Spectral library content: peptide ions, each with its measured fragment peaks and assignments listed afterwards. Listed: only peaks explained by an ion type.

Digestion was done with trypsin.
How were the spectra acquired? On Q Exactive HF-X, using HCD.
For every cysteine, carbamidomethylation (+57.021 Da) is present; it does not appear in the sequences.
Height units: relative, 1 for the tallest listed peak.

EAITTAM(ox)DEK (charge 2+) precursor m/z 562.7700
(102.0568, 0.059) <a(1)>
(129.1044, 0.138) <y(1)-18>
(147.1150, 0.079) <y(1)>
(173.0948, 0.362) <a(2)>
(183.0795, 0.210) <b(2)-18>
(185.0953, 0.063) <int. TT-18>
(187.1468, 0.096) <int. IT-28>
(201.0901, 0.652) <b(2)>
(203.1056, 0.063) <int. TT>
(215.1423, 0.153) <int. IT>
(258.1488, 0.091) <y(2)-18>
(276.1596, 0.172) <y(2)>
(296.1663, 0.129) <b(3)-18>
(314.1775, 0.077) <b(3)>
(391.1892, 0.101) <y(3)>
(406.1839, 0.066) <y(7)(2+)>
(538.2255, 0.132) <y(4)>
(545.2654, 0.149) <y(5)-64>
(609.2642, 0.467) <y(5)>
(646.3135, 0.154) <y(6)-64>
(710.3128, 0.639) <y(6)>
(747.3640, 0.350) <y(7)-64>
(793.3538, 0.063) <y(7)-18>
(811.3618, 1.000) <y(7)>
(860.4446, 0.083) <y(8)-64>
(924.4449, 0.197) <y(8)>
Certainty: 0.99

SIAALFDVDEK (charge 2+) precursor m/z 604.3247
(120.0828, 0.708) <immonium F>
(129.1042, 0.058) <y(1)-18>
(147.1151, 0.062) <y(1)>
(173.1311, 1.000) <a(2)>
(187.1104, 0.147) <int. DV-28>
(201.1263, 0.407) <b(2)>
(215.1061, 0.117) <int. DV>
(256.1691, 0.049) <int. IAA>
(258.1485, 0.053) <y(2)-18>
(263.1066, 0.067) <int. FD>
(272.1643, 0.258) <b(3)>
(276.1598, 0.082) <y(2)>
(325.1922, 0.048) <b(4)-18>
(332.1988, 0.064) <int. ALF>
(343.2020, 0.103) <b(4)>
(362.1758, 0.144) <int. FDV>
(391.1922, 0.109) <y(3)>
(490.2578, 0.094) <y(4)>
(752.3569, 0.253) <y(6)>
(865.4431, 0.163) <y(7)>
(936.4816, 0.148) <y(8)>
(1007.5187, 0.358) <y(9)>
Certainty: 0.99

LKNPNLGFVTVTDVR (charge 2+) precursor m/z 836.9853
(175.1212, 0.140) <y(1)>
(212.1060, 0.195) <int. NP>
(242.1896, 0.645) <b(2)>
(274.1910, 0.968) <y(2)>
(356.2339, 0.827) <b(3)>
(490.2685, 0.104) <y(4)>
(659.3716, 0.279) <y(12)(2+)>
(690.3859, 0.245) <y(6)>
(707.8849, 0.105) <y(13)-17(2+)>
(716.3917, 0.156) <y(13)(2+)>
(780.4437, 0.127) <y(14)(2+)>
(789.4578, 0.189) <y(7)>
(828.4657, 0.138) <prec-17(2+)>
(936.5286, 0.154) <y(8)>
(993.5496, 0.682) <y(9)>
(1106.6351, 0.185) <y(10)>
(1317.7349, 1.000) <y(12)>
(1399.7728, 0.146) <b(13)>
(1431.7781, 0.281) <y(13)>
Certainty: 0.99